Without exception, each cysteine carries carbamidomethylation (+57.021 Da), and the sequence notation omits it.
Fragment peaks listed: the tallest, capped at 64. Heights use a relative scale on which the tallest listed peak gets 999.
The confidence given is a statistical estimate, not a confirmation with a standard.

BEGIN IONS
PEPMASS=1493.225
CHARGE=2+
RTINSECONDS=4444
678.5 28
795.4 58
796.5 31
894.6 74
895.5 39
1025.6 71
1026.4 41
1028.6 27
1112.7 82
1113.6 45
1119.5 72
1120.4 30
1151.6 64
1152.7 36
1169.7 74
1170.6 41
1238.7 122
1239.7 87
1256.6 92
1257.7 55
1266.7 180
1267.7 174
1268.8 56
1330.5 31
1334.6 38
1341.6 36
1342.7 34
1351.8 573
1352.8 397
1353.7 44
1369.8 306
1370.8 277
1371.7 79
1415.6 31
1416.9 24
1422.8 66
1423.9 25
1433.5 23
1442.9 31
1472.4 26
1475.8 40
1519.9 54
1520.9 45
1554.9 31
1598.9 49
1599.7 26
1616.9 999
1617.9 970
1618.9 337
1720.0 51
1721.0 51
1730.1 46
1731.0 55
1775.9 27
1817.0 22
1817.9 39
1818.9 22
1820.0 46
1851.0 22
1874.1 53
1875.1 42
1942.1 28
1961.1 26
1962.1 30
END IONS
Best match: AHEATWVVMSGSLPPGVPAAWYAAMTER (confidence 99%)
Molecular formula: C135H201N35O38S2
Theoretical neutral mass: 2984.4313 Da
Explained intensity: 78%
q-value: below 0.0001
Protein's organism: Cutibacterium granulosum
Neutral mass: 2984.435 Da
Residues the ladder does not order: A1-V7, G11-S12, G16-V17, P18-R28
Interpreted peaks: y11 = 1266.7, y13 = 1422.8, y14 = 1519.9, y15 = 1616.9, y16 = 1730.1, y18 = 1874.1, y19 = 1961.1, b7 = 795.4, b8 = 894.6, b9 = 1025.6, b10 = 1112.7, b12 = 1256.6, b13 = 1369.8, b17 = 1720.0, y15-18 = 1598.9, b12-18 = 1238.7, b13-18 = 1351.8, b7 isotope = 796.5, b8 isotope = 895.5, b9 isotope = 1026.4, b10 isotope = 1113.6, b12-18 isotope = 1239.7, b12 isotope = 1257.7, y11 isotope = 1267.7, b13-18 isotope = 1352.8, b13 isotope = 1370.8, y13 isotope = 1423.9, y14 isotope = 1520.9, y15 isotope = 1617.9, b17 isotope = 1721.0, y16 isotope = 1731.0, y18 isotope = 1875.1, y19 isotope = 1962.1

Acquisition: Sample: Cutibacterium granulosum DSM 20700. Enzymatic digestion was performed using trypsin. The spectra come from Orbitrap Fusion Lumos, and fragmentation was by CID. Fragments were measured at unit resolution, so match them within 0.5 m/z.